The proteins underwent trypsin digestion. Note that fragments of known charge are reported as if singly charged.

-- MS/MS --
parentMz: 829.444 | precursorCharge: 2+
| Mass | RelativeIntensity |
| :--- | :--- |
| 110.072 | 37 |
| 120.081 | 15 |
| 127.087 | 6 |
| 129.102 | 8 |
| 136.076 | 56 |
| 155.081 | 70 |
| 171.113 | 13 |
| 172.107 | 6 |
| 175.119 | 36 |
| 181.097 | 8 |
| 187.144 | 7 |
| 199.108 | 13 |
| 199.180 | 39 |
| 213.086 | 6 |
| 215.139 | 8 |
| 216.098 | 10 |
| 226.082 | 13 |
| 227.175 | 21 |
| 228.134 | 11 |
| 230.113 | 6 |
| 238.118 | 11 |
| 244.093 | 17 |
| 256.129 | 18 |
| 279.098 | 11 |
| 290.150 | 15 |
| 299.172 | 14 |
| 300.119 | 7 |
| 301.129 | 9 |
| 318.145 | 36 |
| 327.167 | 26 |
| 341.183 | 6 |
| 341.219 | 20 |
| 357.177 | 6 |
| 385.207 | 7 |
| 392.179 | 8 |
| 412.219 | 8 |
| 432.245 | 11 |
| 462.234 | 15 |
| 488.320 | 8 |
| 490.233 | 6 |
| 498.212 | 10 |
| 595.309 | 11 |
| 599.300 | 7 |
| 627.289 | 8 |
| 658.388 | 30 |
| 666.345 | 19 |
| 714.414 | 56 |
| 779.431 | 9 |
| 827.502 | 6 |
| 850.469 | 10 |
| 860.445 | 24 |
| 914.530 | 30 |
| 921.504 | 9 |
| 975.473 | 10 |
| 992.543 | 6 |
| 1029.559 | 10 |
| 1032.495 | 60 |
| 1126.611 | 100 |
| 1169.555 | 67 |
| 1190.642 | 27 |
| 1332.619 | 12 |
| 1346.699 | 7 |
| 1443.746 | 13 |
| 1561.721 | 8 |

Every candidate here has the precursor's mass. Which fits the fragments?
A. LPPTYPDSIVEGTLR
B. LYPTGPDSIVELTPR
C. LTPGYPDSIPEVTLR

Best fit: C
Tally of matched b and y ions: 1 for A, 6 for B and 10 for C.

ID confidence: firm
Assignments: Imm-Y at 136.076, y1 at 175.119, a2 at 187.144, b2 at 215.139, int. TPG-18 at 238.118, int. TPG at 256.129, int. PDS at 300.119, int. PGY at 318.145, y4 at 488.320, y6 at 714.414, y7 at 827.502, y8 at 914.530, y9 at 1029.559, y10 at 1126.611, y12 at 1346.699, y13 at 1443.746